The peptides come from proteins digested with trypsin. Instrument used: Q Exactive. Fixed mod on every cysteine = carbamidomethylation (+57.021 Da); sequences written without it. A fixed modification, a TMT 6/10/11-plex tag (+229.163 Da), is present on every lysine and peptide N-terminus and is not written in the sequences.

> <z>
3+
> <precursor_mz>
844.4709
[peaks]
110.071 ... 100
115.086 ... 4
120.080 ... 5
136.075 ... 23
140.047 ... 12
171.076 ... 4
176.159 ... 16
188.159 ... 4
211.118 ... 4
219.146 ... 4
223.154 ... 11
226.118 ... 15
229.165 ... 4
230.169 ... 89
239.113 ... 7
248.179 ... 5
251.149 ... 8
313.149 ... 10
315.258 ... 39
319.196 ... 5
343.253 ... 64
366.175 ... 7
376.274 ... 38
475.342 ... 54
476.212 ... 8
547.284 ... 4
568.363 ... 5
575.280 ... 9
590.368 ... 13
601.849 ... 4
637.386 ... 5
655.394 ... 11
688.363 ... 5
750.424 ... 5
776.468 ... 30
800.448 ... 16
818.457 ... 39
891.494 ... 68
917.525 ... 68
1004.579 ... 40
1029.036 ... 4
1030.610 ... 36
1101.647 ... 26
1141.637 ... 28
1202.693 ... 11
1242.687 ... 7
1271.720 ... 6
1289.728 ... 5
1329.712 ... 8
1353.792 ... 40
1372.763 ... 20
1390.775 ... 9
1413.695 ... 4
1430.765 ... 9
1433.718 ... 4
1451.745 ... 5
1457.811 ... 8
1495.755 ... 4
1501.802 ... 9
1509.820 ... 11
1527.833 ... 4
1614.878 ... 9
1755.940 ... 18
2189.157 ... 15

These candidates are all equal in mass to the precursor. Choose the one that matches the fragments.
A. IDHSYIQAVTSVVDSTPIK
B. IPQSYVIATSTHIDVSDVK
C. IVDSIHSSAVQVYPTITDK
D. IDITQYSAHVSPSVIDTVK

Option B, IPQSYVIATSTHIDVSDVK.

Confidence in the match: fairly confident, 90%
Identified fragments:
m/z 376.27: y(1)
m/z 475.34: y(2)
m/z 590.37: y(3)
m/z 776.47: y(5)
m/z 891.49: y(6)
m/z 1004.58: y(7)
m/z 1141.64: y(8)
m/z 1242.69: y(9)
m/z 1329.71: y(10)
m/z 1430.77: y(11)
m/z 1501.80: y(12)
m/z 1614.88: y(13)
m/z 2189.16: y(18)
m/z 343.25: b(1)
m/z 568.36: b(3)
m/z 655.39: b(4)
m/z 818.46: b(5)
m/z 917.53: b(6)
m/z 1030.61: b(7)
m/z 1101.65: b(8)
m/z 1202.69: b(9)
m/z 1289.73: b(10)
m/z 1390.78: b(11)
m/z 1527.83: b(12)
m/z 1755.94: b(14)
m/z 1029.04: b(17) 2+
m/z 637.39: b(4)-H2O
m/z 800.45: b(5)-H2O
m/z 1271.72: b(10)-H2O
m/z 1372.76: b(11)-H2O
m/z 1509.82: b(12)-H2O
m/z 315.26: a(1)
m/z 211.12: int TH-CO
m/z 223.15: int HI-CO
m/z 226.12: int PQ
m/z 239.11: int TH
m/z 251.15: int HI
m/z 313.15: int PQS
m/z 366.18: int HID
m/z 476.21: int PQSY
m/z 575.28: int PQSYV
m/z 688.36: int PQSYVI
m/z 110.07: immonium H
m/z 136.08: immonium Y
m/z 230.17: intact tag